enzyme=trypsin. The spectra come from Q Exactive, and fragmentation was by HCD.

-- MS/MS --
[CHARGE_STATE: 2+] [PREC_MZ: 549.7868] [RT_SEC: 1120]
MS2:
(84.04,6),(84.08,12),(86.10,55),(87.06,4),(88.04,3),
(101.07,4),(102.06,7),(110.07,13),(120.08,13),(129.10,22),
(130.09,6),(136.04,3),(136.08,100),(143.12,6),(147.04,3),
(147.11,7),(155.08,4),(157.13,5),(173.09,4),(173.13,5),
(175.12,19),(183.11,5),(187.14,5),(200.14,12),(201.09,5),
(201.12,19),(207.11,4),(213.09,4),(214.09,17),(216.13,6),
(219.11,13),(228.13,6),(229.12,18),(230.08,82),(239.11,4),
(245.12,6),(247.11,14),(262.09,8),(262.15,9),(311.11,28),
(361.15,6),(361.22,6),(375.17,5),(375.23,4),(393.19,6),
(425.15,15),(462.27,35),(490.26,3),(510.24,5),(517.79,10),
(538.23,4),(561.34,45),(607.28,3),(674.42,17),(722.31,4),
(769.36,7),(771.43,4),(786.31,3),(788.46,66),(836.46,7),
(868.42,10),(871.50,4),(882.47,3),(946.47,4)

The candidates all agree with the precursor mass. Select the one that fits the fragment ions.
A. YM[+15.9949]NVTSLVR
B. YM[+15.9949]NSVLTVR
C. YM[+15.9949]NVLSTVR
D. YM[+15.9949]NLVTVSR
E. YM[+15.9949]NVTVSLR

Final answer: D, YM[+15.9949]NLVTVSR. b and y ions matched: 5 for A, 6 for B, 7 for C, 10 for D and 6 for E.

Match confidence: confident, 99%
Interpreted peaks: 175.12 (y1 +R), 262.15 (y2 +S), 361.22 (y3 +V), 462.27 (y4 +T), 561.34 (y5 +V), 674.42 (y6 +L), 788.46 (y7 +N), 311.11 (b2 +YM[+15.9949]), 425.15 (b3 +N), 538.23 (b4 +L), 245.12 (y2-NH3), 771.43 (y7-NH3), 871.50 (y8-CH4SO), 247.11 (b2-CH4SO), 361.15 (b3-CH4SO), 510.24 (a4), 517.79 (p-CH4SO 2+), 173.13 (internal VT-CO), 183.11 (internal VT-H2O), 200.14 (internal NL-CO), 201.12 (internal VT), 228.13 (internal NL), 262.09 (internal M[+15.9949]N), 375.17 (internal M[+15.9949]NL), 86.10 (imm L/I), 87.06 (imm N), 136.08 (imm Y)